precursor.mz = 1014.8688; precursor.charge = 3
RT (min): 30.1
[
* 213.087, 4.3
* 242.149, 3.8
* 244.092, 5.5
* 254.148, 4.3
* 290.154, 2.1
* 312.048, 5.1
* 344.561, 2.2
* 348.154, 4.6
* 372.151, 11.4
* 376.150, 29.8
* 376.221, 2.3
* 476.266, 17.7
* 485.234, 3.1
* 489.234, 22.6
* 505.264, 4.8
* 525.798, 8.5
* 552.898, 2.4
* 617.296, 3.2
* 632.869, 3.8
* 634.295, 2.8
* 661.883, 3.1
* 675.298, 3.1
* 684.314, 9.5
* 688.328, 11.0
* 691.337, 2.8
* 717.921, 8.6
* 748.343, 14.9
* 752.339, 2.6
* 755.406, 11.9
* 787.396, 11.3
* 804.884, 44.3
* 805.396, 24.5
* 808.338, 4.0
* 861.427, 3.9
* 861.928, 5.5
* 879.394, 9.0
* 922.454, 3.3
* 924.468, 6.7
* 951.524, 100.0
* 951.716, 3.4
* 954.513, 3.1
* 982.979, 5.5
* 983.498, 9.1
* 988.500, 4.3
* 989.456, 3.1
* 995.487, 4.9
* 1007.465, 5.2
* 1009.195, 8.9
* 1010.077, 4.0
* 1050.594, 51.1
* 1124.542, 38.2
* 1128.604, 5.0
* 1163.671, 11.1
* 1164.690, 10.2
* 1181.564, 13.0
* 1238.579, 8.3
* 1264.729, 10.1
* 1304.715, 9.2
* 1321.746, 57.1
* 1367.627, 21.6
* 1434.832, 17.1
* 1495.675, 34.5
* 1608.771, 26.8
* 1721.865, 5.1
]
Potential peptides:
  [Formyl]-SPYLQAVHAEGGEQLIGTIVPVHIESAAK: 70%
  S[Formyl]PYLQAVHAEGGEQLIGTIVPVHIESAAK: 10%
These differ only in where the modification sits.
Fragment matches (top candidate): 213.087 = b2; 242.149 = int LQ; 244.092 = int EGG; 348.154 = a3; 372.151 = int GGEQ; 376.150 = b3; 376.221 = y4; 476.266 = y9^2; 489.234 = b4; 505.264 = y5; 525.798 = y10^2; 617.296 = b5; 632.869 = y12^2; 675.298 = b13-H2O^2; 684.314 = b13^2; 688.328 = b6; 717.921 = y14^2; 748.343 = b14^2; 755.406 = y7; 787.396 = b7; 804.884 = b15^2; 861.427 = b16^2; 861.928 = b16^2+i; 924.468 = b8; 951.524 = y9; 988.500 = b19-NH3^2; 995.487 = b9; 1009.195 = precursor-NH3^3; 1050.594 = y10; 1124.542 = b10; 1128.604 = y22^2; 1163.671 = y11; 1181.564 = b11; 1238.579 = b12; 1264.729 = y12; 1304.715 = y13-NH3; 1321.746 = y13; 1367.627 = b13; 1434.832 = y14; 1495.675 = b14; 1608.771 = b15; 1721.865 = b16

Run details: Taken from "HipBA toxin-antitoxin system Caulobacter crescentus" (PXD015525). Sample source (organism): Caulobacter vibrioides NA1000. The sample: strain: NA1000; material: cells; genotype: wild type; time: exponential phase; medium: PYE; extract: SCX fraction, IMAC phosphopeptide enrichment. Digestion of the proteins employed trypsin. The instrument was Q Exactive, and the fragmentation method was HCD.